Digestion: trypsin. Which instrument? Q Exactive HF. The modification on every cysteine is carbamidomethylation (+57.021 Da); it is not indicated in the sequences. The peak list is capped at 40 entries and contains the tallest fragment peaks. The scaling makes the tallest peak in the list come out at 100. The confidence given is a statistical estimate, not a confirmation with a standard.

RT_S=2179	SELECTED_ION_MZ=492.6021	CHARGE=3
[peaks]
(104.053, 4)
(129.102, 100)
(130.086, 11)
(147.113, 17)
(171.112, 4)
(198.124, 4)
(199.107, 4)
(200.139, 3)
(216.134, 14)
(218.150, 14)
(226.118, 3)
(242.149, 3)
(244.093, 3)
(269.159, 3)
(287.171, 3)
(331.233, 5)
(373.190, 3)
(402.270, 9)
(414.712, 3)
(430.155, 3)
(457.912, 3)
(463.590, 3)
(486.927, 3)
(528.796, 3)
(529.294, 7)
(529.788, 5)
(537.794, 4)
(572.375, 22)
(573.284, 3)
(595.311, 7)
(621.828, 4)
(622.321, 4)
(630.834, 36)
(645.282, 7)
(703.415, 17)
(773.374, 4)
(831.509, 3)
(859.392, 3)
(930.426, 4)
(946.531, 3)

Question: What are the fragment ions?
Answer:
mz,ion
147.113,y1
218.150,y2
331.233,y3
402.270,y4
572.375,y6
703.415,y7
831.509,y8
946.531,y9
595.311,y11²⁺
630.834,y12²⁺
463.590,y13³⁺
216.134,b2
287.171,b3
645.282,b6
773.374,b7
573.284,b11²⁺
129.102,y1-H2O
130.086,y1-NH3
200.139,y2-H2O
528.796,y10-H2O²⁺
621.828,y12-H2O²⁺
622.321,y12-NH3²⁺
198.124,b2-H2O
199.107,b2-NH3
269.159,b3-H2O
486.927,precursor-NH3³⁺
171.112,int(GI)
242.149,int(GIA)
244.093,int(DQ)
373.190,int(MGIA)
430.155,int(ADQD)
104.053,imm M

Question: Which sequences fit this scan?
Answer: SKADQDKMGIALAK - 99%